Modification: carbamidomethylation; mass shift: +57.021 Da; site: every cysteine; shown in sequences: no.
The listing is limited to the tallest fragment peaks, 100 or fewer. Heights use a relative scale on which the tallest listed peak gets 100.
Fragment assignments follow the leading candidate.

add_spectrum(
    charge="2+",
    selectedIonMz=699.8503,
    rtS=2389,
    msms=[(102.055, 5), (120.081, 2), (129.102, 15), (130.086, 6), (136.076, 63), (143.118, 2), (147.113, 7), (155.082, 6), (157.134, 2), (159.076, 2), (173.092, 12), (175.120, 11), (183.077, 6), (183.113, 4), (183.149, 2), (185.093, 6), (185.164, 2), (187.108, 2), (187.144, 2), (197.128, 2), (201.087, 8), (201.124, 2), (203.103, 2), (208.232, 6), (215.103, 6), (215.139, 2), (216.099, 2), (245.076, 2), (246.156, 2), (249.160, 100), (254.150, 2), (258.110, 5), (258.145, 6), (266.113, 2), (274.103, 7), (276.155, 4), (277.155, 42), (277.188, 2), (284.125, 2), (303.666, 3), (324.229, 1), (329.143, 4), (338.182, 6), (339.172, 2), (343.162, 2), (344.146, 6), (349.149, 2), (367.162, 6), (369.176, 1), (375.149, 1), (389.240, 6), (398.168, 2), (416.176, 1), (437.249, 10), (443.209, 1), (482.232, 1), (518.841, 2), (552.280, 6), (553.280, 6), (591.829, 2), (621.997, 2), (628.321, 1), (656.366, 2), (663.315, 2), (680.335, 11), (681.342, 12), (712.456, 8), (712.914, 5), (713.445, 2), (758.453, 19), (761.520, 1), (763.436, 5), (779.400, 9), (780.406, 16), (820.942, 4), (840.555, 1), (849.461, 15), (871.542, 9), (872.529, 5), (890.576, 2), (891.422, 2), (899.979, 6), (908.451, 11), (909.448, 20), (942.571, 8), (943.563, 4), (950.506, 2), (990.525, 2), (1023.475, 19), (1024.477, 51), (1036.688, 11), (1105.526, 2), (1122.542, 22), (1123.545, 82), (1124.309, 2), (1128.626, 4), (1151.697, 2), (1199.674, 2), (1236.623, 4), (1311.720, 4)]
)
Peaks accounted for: y1 +R 175.120; y2 +Y 338.182; y3 +V 437.249; y4 +D 552.280; y5 +Q 680.335; y6 +V 779.400; y7 +E 908.451; y8 +D 1023.475; y9 +V 1122.542; b2 +YI 277.155; y5-NH3 663.315; y7-NH3 891.422; y9-NH3 1105.526; a2 249.160; VQD internal 343.162; VDE internal 344.146; imm E 102.055; imm Y 136.076
Sequence: YIVDEVQDVYR
Posterior probability: 99%
Modified residues: none
Elemental formula: C63H95N15O21
Mass error: +2.4 ppm
Intensity explained: 40%
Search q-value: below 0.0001
Measured neutral mass: 1397.686 Da
Order not fixed by the main ion series: Y1-I2

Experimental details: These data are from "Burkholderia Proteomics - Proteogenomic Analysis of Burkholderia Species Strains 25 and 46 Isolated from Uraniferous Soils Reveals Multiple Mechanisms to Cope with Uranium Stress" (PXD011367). The sample derives from Burkholderia sp. H5.7(2011). Conditions of this sample: strain: SRS-46; genome: SAMN08567954; material: cells; treatment: uranyl nitrate; dose: 1000 µM uranium; time: 1 day; medium: 4 M medium with 0.04% yeast extract. Protein cleavage by trypsin. The instrument in this experiment was Q Exactive.